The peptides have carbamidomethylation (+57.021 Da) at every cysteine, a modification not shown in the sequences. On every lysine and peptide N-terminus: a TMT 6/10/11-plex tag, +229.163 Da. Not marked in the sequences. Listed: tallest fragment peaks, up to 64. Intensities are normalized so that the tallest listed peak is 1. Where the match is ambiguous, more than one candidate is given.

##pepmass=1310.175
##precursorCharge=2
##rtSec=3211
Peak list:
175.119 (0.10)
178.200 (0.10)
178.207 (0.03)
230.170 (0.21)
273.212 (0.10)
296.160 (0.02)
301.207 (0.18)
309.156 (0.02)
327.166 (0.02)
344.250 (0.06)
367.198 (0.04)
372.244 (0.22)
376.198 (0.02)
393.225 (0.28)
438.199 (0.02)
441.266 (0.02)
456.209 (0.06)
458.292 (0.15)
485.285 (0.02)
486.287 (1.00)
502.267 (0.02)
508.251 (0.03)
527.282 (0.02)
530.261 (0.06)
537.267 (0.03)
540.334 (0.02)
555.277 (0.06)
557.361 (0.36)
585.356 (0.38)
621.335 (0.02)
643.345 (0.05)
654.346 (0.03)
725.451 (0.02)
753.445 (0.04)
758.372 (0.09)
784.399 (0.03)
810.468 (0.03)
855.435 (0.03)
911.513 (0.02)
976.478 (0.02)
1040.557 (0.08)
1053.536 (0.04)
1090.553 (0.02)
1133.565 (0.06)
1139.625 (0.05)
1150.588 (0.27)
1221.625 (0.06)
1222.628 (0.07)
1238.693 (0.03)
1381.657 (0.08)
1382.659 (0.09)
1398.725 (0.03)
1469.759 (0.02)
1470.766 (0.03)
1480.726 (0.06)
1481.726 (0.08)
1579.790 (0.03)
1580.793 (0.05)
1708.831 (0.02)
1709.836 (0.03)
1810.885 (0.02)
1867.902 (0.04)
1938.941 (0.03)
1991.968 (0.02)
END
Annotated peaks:
ion	m/z
b3+	486.287
b4+	585.356
a4+	557.361
y3+	393.225
y10+	1150.588
b2+	372.244
whole tag	230.170
b1+	301.207
a3+	458.292
a1+	273.212
y1+	175.119
y12+ isotope	1382.659
b9+	1040.557
y13+ isotope	1481.726
y12+	1381.657
y11+ isotope	1222.628
y11+	1221.625
a2+	344.250
y10-NH3+	1133.565
y13+	1480.726
internal PAGTEV	555.277
internal PPTAY	530.261
internal PAGTE	456.209
y14+ isotope	1580.793
b10+	1139.625
internal PPTAYI	643.345
b6+	753.445
internal APPT	367.198
y9+	1053.536
b12+	1398.725
b11+	1238.693
y14+	1579.790
y4+	508.251
y7+	855.435
y15+ isotope	1709.836
b13+ isotope	1470.766
b7+	810.468
y6+	784.399
b8+	911.513
b13+	1469.759
y5+	621.335
internal PPT	296.160
y3-NH3+	376.198
a6+	725.451
internal PAGT	327.166
y15+	1708.831
Proposed peptides:
1. AANVPAGTEVVCAPPTAYIDFAR | 0.99
Modifications: only the fixed ones
Molecular formula: C114[13C]4H184N29[15N]O35S
Theoretical neutral mass: 2618.3366 Da
Explained intensity: 89%
Bond coverage: 19 of 22
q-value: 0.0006
From protein: Triosephosphate isomerase (Tpi1, P17751)

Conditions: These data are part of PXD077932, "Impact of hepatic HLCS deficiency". The sample material stems from Mus musculus. The sample: run type: fraction series; material: liver; genotype: Hlcs floxed; time: 24 h fasted; tmt mix: eGFP-injected control and iCre-injected Hlcs liver knockout; fraction: 1. Peptides were produced with trypsin as the protease. MS instrument: Orbitrap Fusion Lumos | fragmentation: HCD.